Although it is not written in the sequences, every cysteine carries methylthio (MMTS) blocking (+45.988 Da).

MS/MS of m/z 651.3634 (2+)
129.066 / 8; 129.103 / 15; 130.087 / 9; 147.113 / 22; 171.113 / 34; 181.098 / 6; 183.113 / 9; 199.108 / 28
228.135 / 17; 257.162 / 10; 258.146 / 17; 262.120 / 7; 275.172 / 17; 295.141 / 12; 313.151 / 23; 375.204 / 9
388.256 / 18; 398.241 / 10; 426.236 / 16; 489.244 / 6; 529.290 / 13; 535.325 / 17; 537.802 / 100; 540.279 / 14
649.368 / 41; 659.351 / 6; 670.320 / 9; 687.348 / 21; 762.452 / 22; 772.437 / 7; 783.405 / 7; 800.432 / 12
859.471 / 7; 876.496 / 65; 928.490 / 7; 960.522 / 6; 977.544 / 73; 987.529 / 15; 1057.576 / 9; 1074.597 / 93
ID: AGVPTNINFLQK (0.99)
Modifications: none
Calculated monoisotopic mass: 1300.7139 Da
Precursor error: -1.3 ppm
Share of listed intensity explained: 91%
Cleavages seen: 10 of 11
Neutral mass: 1300.712 Da
Residues the ladder does not order: A1-G2
Annotated peaks: b2 129.066; y1-H2O 129.103; y1-NH3 130.087; y1 147.113; PT-CO internal 171.113; PT-H2O internal 181.098; PT internal 199.108; b3 228.135; y2-H2O 257.162; y2-NH3 258.146; NF internal 262.120; y2 275.172; PTN-H2O internal 295.141; PTN internal 313.151; INF internal 375.204; y3 388.256; a5 398.241; b5 426.236; NINF internal 489.244; y9-NH3²⁺ 529.290; y4 535.325; y9²⁺ 537.802; b6 540.279; y5 649.368; PTNINF internal 687.348; y6 762.452; y7-NH3 859.471; y7 876.496; y8-NH3 960.522; y8 977.544; y9-NH3 1057.576; y9 1074.597

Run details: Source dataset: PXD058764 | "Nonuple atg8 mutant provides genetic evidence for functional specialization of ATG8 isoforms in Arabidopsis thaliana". The sample was taken from Arabidopsis thaliana. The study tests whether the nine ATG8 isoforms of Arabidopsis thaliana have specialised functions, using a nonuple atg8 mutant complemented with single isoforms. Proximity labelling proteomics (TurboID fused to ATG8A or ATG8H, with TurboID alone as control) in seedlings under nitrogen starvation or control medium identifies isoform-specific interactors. The sample: strain: Col-0; material: seedlings, 7-day-old; extract: streptavidin pull-down of biotinylated proteins, on-bead trypsin digest. Digest: trypsin. The instrument in this experiment was Orbitrap Exploris 480; ions were fragmented by HCD.